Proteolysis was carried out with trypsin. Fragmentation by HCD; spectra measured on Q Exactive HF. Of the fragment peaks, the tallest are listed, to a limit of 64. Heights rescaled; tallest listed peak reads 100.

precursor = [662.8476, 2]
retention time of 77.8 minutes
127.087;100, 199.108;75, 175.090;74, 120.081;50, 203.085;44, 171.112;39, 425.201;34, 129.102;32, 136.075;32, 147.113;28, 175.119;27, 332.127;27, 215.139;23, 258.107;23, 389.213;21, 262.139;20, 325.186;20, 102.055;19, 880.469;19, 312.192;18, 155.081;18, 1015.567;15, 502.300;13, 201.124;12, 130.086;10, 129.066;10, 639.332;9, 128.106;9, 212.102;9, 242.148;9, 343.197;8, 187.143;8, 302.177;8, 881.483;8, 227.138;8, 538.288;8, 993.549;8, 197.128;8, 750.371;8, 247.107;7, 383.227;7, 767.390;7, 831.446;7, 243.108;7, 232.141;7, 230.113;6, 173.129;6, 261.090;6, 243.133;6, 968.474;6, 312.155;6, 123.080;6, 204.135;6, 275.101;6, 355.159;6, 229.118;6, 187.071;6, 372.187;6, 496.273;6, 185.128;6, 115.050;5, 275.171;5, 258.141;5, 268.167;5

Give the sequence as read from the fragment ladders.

Neutral mass 1323.681 Da (precursor m/z 662.8476, 2+).

The y series goes from the C-terminus, and its starting value is water plus a proton (19.018):
y1 147.113: +128.095 = K
y2 262.139: +115.026 = D
y3 425.201: +163.062 = Y
y4 538.288: +113.087 = L/I
y5 639.332: +101.044 = T
y6 767.390: +128.058 = Q
y7 880.469: +113.079 = L/I
y8 993.549: +113.080 = L/I
Subtract the last y ion from the whole peptide (MH+): 331.14 = an unassigned stretch

b series, read from the N-terminus, starting from a proton (1.007):
b2 203.085: +202.078 = possibly A + M, or D + S, or T + T (order not shown)
b3 332.127: +129.042 = E

What the steps support is [202.078 Da]ELLQTLYDK; they leave the rest open. Any L could be I.

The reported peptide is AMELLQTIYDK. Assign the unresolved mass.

Gap 202.078 -> AM (202.078)
The whole peptide comes to 1323.674 Da, against 1323.681 measured.

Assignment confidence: 0.99
Ions assigned:
102.06 → E immonium
129.10 → y_1-H2O
130.09 → y_1-NH3
136.08 → Y immonium
147.11 → y_1
175.09 → a_2
203.09 → b_2
262.14 → y_2
325.19 → int. LQT-H2O
332.13 → b_3
343.20 → int. LQT
425.20 → y_3
538.29 → y_4
639.33 → y_5
750.37 → y_6-NH3
767.39 → y_6
880.47 → y_7
993.55 → y_8